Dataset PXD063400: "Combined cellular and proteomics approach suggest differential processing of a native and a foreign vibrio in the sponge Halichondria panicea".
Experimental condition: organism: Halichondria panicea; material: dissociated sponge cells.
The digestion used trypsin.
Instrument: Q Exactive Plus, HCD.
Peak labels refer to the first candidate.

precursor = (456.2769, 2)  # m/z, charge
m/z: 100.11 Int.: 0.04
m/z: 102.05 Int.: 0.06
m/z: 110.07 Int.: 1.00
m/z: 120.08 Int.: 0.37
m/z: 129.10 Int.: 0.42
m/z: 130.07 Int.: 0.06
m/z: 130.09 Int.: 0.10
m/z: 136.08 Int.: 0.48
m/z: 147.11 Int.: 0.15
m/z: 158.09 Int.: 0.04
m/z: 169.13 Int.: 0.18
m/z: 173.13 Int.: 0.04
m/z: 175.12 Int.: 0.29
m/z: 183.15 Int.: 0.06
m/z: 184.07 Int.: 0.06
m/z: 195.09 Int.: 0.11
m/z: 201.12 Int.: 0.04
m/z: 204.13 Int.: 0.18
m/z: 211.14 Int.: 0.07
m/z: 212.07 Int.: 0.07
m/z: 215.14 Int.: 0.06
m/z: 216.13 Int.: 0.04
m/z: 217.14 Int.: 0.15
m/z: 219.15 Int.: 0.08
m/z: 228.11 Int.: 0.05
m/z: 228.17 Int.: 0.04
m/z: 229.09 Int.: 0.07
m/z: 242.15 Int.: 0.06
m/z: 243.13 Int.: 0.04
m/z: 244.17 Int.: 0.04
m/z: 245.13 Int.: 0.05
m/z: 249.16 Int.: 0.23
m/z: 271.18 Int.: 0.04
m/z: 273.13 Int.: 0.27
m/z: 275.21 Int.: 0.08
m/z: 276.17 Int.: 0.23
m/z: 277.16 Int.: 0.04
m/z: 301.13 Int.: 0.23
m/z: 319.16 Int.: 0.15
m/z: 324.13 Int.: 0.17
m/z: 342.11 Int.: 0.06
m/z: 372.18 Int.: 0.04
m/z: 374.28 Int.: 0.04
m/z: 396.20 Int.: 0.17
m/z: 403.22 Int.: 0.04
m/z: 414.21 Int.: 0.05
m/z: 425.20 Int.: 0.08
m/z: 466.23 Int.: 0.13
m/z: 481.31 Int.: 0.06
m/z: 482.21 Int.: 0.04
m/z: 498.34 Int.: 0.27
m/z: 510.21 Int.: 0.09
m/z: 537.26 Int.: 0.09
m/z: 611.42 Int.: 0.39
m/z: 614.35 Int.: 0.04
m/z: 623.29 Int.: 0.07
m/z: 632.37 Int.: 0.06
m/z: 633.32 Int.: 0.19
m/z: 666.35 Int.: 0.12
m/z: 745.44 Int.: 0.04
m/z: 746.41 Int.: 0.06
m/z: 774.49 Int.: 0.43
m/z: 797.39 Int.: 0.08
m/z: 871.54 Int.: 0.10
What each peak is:
| m/z | ion |
|---|---|
| 110.07 | H immonium |
| 136.08 | Y immonium |
| 774.49 | y6 |
| 611.42 | y5 |
| 175.12 | y1 |
| 273.13 | a2 |
| 498.34 | y4 |
| 249.16 | internal YL-28 |
| 301.13 | b2 |
| 396.20 | b3-18 |
| 211.14 | internal LP |
| 183.15 | internal LP-28 |
| 481.31 | y4-17 |
| 414.21 | b3 |
| 271.18 | y2-17 |
| 158.09 | y1-17 |
| 277.16 | internal YL |
Assignment: HYLLPLR
P(correct): 85%
Next best: none of these (confidence 15%)
Modified residues: none
Formula: C44H70N12O9
Error: +0.4 ppm
Share of listed intensity explained: 47%
Bond coverage: 4 of 6
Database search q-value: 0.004
Neutral mass: 910.539 Da
Order not fixed by the main ion series: L4-L6